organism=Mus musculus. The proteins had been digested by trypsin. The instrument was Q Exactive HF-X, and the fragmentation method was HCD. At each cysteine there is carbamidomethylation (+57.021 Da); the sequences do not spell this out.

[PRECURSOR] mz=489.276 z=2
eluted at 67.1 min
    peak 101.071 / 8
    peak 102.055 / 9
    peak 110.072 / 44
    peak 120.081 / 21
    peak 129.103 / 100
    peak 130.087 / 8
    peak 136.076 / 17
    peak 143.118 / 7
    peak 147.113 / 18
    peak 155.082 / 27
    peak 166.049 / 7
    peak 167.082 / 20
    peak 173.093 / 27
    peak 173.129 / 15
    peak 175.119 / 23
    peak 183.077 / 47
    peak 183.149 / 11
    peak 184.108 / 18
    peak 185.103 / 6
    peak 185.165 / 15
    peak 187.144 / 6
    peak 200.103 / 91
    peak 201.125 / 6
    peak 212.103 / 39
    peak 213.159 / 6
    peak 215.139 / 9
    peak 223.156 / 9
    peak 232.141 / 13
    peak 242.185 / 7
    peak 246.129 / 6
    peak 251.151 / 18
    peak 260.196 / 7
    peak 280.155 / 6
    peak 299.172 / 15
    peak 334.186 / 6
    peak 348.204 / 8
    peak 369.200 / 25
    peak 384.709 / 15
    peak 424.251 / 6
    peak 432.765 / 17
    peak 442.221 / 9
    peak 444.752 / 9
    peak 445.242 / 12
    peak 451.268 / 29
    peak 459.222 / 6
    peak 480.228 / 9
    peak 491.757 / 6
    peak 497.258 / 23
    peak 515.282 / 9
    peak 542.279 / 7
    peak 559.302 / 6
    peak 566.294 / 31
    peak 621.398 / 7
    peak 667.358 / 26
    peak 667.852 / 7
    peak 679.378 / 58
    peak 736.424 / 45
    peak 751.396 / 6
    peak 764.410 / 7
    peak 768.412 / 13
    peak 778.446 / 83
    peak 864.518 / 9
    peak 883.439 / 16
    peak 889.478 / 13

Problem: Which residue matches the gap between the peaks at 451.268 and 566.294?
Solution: Observed difference: 115.026. Matching residue: aspartate (D). Residue mass: 115.027.

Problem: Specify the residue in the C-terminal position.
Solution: Arginine, symbol R.

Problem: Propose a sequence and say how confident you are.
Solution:
#1 AQVLDLYR (99%)

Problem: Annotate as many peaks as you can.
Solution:
| m/z | ion |
|---|---|
| 200.10 | b2 |
| 778.45 | y6 |
| 679.38 | y5 |
| 183.08 | b2-NH3 |
| 566.29 | y4 |
| 451.27 | y3 |
| 175.12 | y1 |
| 136.08 | immonium Y |
| 299.17 | b3 |
| 889.48 | y7-NH3 |
| 445.24 | y7-NH3++ |
| 444.75 | y7-H2O++ |
| 101.07 | immonium Q |
Likely co-fragmented peptide: EAPNPIHLTVDTGLQHGR, 4+, precursor 489.51. Ions: y2 232.14, y3 369.20, y4 497.26, y7 768.41, y8 883.44